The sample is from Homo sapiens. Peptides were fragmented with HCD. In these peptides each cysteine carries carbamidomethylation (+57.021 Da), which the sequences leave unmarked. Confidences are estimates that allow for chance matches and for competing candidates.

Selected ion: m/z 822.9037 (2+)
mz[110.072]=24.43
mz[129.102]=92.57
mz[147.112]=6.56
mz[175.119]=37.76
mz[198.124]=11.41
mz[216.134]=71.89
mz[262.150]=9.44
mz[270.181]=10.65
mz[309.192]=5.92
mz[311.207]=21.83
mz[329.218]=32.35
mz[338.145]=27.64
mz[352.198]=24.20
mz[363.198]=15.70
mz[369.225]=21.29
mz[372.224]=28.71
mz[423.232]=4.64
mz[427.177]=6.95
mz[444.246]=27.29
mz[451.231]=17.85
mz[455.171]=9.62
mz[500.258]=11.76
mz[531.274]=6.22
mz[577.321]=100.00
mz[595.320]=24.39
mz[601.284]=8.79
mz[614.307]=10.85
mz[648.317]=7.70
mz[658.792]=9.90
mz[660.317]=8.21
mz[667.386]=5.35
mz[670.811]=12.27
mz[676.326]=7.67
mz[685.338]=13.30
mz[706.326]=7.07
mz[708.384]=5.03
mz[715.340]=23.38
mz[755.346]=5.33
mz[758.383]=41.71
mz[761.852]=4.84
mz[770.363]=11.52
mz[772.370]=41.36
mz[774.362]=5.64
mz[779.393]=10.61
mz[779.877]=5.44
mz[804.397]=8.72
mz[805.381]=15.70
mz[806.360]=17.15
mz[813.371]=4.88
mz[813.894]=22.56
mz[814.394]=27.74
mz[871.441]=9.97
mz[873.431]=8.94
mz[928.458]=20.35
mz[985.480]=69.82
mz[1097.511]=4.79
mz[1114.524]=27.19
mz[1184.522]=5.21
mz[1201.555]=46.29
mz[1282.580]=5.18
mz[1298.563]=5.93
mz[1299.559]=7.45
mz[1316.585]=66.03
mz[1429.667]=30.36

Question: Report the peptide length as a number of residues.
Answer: Length: 16 residues.

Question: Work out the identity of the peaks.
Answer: y1 +R 175.119, y2 +S 262.150, y3 +T 363.198, y4 +H 500.258, y6 +AN 685.338, y7 +S 772.370, y8 +V 871.441, y9 +G 928.458, y10 +G 985.480, y11 +E 1114.524, y12 +S 1201.555, y12 2+ 601.284, y13 +D 1316.585, y13 2+ 658.792, y14 +I 1429.667, y14 2+ 715.340, b2 +SK 216.134, b3 +I 329.218, b4 +D 444.246, b5 +S 531.274, b6 +E 660.317, b8 +GG 774.362, b9 +V 873.431, y7-NH3 755.346, y12-NH3 1184.522, y13-H2O 1298.563, y13-NH3 1299.559, y14-H2O 2+ 706.326, b2-H2O 198.124, b3-H2O 311.207, precursor-H2O 2+ 813.894, precursor-NH3 2+ 814.394, immonium H 110.072

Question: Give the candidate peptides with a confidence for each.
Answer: SKIDSEGGVSANHTSR
Probability: 0.99

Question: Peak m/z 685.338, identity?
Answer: m/z 685.338 is identified as y6, representing the last 6 residues (ANHTSR), charge 1+.

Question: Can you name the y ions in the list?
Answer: y1, y2, y3, y4, y6, y7, y8, y9, y10, y11, y12, y13 and y14.